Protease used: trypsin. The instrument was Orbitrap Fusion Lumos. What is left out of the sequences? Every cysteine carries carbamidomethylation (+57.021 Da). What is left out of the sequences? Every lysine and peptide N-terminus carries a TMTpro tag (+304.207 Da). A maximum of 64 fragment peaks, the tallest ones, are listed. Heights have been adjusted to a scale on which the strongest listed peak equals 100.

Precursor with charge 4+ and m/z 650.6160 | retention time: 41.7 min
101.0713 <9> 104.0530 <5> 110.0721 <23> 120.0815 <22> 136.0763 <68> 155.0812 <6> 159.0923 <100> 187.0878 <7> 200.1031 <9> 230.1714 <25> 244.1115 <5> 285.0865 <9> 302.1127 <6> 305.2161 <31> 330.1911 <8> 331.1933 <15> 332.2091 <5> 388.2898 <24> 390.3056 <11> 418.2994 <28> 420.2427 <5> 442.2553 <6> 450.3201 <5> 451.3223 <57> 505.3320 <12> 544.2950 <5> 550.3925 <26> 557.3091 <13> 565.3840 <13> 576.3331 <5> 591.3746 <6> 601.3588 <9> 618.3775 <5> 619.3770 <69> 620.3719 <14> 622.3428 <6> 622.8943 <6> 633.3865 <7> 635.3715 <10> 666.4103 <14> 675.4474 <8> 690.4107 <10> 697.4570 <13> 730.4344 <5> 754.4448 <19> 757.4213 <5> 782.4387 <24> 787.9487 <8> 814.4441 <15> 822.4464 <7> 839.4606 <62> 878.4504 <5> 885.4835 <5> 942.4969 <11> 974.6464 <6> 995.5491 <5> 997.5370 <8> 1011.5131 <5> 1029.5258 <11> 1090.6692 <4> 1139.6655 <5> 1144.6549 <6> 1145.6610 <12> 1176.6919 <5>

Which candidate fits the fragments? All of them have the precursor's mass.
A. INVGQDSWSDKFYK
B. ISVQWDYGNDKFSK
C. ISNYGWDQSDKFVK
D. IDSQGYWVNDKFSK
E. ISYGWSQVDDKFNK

Candidate C. A count of matched b and y ions gives 2 for A, 3 for B, 13 for C, 2 for D and 3 for E.

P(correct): 99%
Peak identities: imm. Q (101.0713) | imm. F (120.0815) | imm. Y (136.0763) | imm. W (159.0923) | WD internal (302.1127) | whole tag (305.2161) | a1 (390.3056) | b1 (418.2994) | y1 (451.3223) | b2 (505.3320) | y2 (550.3925) | y4++ (565.3840) | a3 (591.3746) | b3-H2O (601.3588) | b3 (619.3770) | y5++ (622.8943) | SDK internal (635.3715) | y6++ (666.4103) | y3 (697.4570) | y7++ (730.4344) | a4 (754.4448) | b4 (782.4387) | y8++ (787.9487) | b5-NH3 (822.4464) | b5 (839.4606)